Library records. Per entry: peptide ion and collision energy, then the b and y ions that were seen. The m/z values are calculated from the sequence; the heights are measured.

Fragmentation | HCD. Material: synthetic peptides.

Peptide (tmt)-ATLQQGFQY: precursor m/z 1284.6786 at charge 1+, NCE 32
182.081(200) y(1)
301.207(2800) b(1)
310.140(300) y(2)
402.255(5898) b(2)
515.339(6401) b(3)
642.288(300) y(5)
643.398(9999) b(4)
771.456(6298) b(5)
828.478(5400) b(6)
975.546(3899) b(7)

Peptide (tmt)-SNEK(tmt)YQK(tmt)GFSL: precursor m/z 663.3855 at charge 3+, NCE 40
132.102(1100) y(1)
219.134(3100) y(2)
317.202(7797) b(1)
431.245(6298) b(2)
459.276(6801) b(4)++
540.808(4499) b(5)++
560.288(9999) b(3)
604.837(6801) b(6)++
714.934(2300) y(8)++
779.456(1899) y(9)++
780.482(7402) y(5)
836.477(3601) y(10)++
1071.604(5097) y(7)
1080.609(800) b(5)
1208.668(900) b(6)

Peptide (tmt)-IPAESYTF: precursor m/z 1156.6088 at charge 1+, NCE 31
267.134(400) y(2)
343.254(9999) b(1)
440.307(600) b(2)
511.344(1200) b(3)
640.387(3100) b(4)
646.272(100) y(5)
727.419(2600) b(5)
814.362(3701) y(7)
890.482(1999) b(6)
991.530(1200) b(7)